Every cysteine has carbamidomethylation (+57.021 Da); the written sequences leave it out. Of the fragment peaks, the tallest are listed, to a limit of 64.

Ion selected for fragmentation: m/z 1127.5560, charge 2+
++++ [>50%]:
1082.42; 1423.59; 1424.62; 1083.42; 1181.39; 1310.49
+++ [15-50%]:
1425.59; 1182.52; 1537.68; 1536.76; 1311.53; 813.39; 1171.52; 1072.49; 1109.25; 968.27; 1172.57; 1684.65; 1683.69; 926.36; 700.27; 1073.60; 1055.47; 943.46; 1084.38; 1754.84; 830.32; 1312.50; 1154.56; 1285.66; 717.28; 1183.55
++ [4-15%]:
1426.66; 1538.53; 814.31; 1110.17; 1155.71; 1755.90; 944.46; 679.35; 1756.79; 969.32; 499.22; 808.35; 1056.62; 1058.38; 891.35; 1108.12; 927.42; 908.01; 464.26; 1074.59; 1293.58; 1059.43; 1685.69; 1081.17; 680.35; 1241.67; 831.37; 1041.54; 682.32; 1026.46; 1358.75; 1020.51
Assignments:
ion	m/z
y4	464.26
y7 +QTD	808.35
y8 +C	968.27
y9 +N	1082.42
y10 +V	1181.39
y11 +E	1310.49
y12 +L	1423.59
y13 +I	1536.76
y14 +F	1683.69
y15 +A	1754.84
b5	499.22
b7 +AF	717.28
b8 +I	830.32
b9 +L	943.46
b10 +E	1072.49
b11 +V	1171.52
b12 +N	1285.66
b7-NH3	700.27
b8-NH3	813.39
b9-NH3	926.36
b10-NH3	1055.47
b11-NH3	1154.56
b8-NH3 M+1	814.31
b8 M+1	831.37
b9 M+1	944.46
y8 M+1	969.32
b10-NH3 M+1	1056.62
b10 M+1	1073.60
y9 M+1	1083.42
b11-NH3 M+1	1155.71
b11 M+1	1172.57
y10 M+1	1182.52
y11 M+1	1311.53
y12 M+1	1424.62
y13 M+1	1537.68
y14 M+1	1684.65
y15 M+1	1755.90
Candidate sequences:
1. IDGNVAFILEVNCQTDFVAK at M+1 [moderate]
Measured neutral mass: 2253.097 Da (M+1 peak)

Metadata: Proteins were cut into peptides with trypsin. MS used: LTQ Orbitrap Velos. Expect fragment mass errors of up to 0.5 m/z.